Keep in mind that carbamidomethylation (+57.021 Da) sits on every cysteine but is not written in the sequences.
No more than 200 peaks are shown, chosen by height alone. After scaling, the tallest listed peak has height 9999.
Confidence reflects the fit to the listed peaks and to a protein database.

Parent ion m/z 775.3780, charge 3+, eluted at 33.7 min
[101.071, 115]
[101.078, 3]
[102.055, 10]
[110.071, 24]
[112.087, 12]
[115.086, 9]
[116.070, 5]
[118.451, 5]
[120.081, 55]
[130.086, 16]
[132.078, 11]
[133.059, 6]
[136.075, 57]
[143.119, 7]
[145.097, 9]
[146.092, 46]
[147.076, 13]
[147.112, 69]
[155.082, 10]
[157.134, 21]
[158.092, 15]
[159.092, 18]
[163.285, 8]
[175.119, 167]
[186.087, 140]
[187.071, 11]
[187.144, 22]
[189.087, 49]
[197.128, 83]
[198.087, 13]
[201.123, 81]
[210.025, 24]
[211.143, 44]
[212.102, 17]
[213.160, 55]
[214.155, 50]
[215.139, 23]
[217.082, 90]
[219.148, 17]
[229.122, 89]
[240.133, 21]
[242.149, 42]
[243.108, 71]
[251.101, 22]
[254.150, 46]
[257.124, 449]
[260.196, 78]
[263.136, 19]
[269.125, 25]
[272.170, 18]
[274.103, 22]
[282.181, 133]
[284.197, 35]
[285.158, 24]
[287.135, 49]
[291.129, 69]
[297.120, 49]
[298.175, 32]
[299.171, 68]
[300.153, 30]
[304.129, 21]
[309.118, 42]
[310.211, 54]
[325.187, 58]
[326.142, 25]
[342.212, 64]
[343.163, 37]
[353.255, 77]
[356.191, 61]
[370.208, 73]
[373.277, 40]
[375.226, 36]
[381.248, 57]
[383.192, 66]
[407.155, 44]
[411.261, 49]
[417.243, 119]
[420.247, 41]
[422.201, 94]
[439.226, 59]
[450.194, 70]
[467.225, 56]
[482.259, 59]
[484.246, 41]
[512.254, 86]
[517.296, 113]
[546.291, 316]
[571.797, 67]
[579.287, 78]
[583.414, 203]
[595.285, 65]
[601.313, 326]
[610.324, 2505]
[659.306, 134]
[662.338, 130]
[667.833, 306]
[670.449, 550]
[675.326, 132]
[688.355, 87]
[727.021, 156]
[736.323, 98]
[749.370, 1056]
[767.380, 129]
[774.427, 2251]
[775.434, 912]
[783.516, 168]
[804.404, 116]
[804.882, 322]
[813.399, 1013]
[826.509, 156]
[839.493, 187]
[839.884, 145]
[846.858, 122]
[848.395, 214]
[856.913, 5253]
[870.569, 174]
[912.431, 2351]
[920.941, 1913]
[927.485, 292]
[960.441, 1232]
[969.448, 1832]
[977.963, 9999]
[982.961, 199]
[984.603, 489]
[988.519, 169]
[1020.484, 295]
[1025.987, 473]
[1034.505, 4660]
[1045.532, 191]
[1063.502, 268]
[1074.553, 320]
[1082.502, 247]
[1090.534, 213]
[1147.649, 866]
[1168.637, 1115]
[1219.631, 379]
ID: AGQINQSQYDQFLREEIER (99%)
Modified residues: none
Calculated monoisotopic mass: 2323.1193 Da
Matched intensity: 72%
Measured neutral mass: 2323.112 Da
Order not fixed by the main ion series: A1-Q3, Q11-R14, I17-E18
Fragment ions:
ion	m/z
y15++	977.963
y13++	856.913
y16++	1034.505
y9++	610.324
y14-NH3++	912.431
y14++	920.941
y15-NH3++	969.448
y11++	749.370
y12++	813.399
y16-NH3++	1025.987
b3+	257.124
y9+	1219.631
y9-H2O++	601.313
y12-NH3++	804.882
y8-NH3+	1074.553
y4+	546.291
y10++	667.833
y7-NH3+	927.485
y13-NH3++	848.395
y1+	175.119
internal-GQ	186.087
y5+	675.326
y3+	417.243
a2+	101.071
b4+	370.208
internal-NQ	243.108
internal-GQI	299.171
b6-NH3+	595.285
a4+	342.212
internal-QIN	356.191
imm Y	136.075
b5-NH3+	467.225
imm F	120.081
internal-QI-CO	214.155
y2-NH3+	287.135
internal-QYD	407.155
internal-QI	242.149
b5+	484.246
y1-NH3+	158.092
imm R-NH3	112.087
imm E	102.055

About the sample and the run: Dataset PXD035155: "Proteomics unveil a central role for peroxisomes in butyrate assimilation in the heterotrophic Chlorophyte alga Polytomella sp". Source species: Polytomella sp. SAG 198.80. Cleavage enzyme: trypsin. Acquisition instrument: Q Exactive HF.